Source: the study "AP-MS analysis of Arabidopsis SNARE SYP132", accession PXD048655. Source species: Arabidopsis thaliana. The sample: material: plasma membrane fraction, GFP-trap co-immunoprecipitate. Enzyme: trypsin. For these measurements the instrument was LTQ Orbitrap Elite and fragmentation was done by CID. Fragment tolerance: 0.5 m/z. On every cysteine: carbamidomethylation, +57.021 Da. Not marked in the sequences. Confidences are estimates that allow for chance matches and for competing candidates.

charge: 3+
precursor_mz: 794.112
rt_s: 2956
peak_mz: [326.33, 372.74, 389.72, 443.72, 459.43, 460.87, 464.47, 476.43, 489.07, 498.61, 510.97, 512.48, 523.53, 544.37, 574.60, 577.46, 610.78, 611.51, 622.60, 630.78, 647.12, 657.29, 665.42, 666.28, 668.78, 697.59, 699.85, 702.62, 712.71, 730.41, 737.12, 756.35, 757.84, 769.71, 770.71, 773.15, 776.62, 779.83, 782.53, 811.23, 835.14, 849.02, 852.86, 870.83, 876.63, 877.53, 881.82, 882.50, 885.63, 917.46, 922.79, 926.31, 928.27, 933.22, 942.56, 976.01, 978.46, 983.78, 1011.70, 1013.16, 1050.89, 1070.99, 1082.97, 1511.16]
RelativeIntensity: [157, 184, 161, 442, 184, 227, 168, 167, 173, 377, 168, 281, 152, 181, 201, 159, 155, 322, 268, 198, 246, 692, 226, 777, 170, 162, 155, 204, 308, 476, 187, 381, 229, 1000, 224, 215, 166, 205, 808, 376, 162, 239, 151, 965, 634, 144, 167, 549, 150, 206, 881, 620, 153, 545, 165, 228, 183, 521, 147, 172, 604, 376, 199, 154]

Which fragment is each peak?
- y4, 498.61
- y6 +TL, 712.71
- y7 +G, 769.71
- y8 +T, 870.83
- y9 +I, 983.78
- y10 +S, 1070.99
- y12^2+ +PY, 666.28
- y13^2+ +K, 730.41
- y14^2+ +V, 779.83
- y16^2+ +GH, 876.63
- y17^2+ +V, 926.31
- y18^2+ +V, 976.01
- y20^3+ +EE, 737.12
- b9, 922.79
- b10 +K, 1050.89
- b11^2+ +P, 574.60
- b13^2+ +YS, 699.85
- b14 +I, 1511.16
- b14^2+, 756.35
- b16^2+ +TG, 835.14
- b17^2+ +T, 885.63
- y8-H2O, 852.86
- y17-H2O^2+, 917.46
- b5-H2O, 512.48
- b12-H2O^2+, 647.12
- b18-H2O^2+, 933.22
- y5 or b6-H2O, 611.51
- y7 M+1, 770.71

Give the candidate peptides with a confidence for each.
ATEEVVGHVKPYSITGTLPLIR - secure, 99%

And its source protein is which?
Acetylornithine deacetylase (At4g17830, Q9C5C4), residues 370 to 391 (shared; other genes: 3).

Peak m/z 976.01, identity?
The peak at m/z 976.01 comes from y18^2+, that is, the last 18 residues (VVGHVKPYSITGTLPLIR), charge 2+.

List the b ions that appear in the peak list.
b9, b10, b11, b13, b14, b16 and b17.

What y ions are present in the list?
y4, y6, y7, y8, y9, y10, y12, y13, y14, y16, y17, y18 and y20.